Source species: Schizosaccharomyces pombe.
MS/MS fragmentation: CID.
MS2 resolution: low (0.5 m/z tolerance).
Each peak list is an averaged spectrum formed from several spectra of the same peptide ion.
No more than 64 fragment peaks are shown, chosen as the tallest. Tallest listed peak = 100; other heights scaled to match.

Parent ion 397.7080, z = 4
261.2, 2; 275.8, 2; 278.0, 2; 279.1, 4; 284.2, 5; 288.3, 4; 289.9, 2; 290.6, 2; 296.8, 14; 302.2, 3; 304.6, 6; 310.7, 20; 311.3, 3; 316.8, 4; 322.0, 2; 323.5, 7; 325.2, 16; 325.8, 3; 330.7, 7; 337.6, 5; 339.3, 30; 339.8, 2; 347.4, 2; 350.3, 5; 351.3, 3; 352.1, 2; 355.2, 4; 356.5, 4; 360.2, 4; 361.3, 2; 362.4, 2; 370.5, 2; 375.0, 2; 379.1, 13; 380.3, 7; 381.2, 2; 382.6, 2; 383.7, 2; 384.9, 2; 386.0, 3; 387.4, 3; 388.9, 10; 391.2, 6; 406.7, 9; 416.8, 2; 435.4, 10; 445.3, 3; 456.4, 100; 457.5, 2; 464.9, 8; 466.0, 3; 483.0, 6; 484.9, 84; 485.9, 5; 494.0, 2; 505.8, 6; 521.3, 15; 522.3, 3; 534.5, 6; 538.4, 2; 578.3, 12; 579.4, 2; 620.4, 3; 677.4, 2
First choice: SSKFGIGGFWSRMK
Posterior probability: 90%
Close rivals: none found
Chemical formula: C73H110N20O18S
Monoisotopic mass: 1586.8028 Da
Protein: Uncharacterized J domain-containing protein C4H3.01 (SPAC4H3.01, Q10209)
Location: 242-255
Organism: Schizosaccharomyces pombe
Matched peaks: 521.3 -> y_4, 456.4 -> y_7(2+), 484.9 -> y_8(2+), 620.4 -> b_6, 310.7 -> b_6(2+), 677.4 -> b_7, 339.3 -> b_7(2+), 522.3 -> y_4 M+1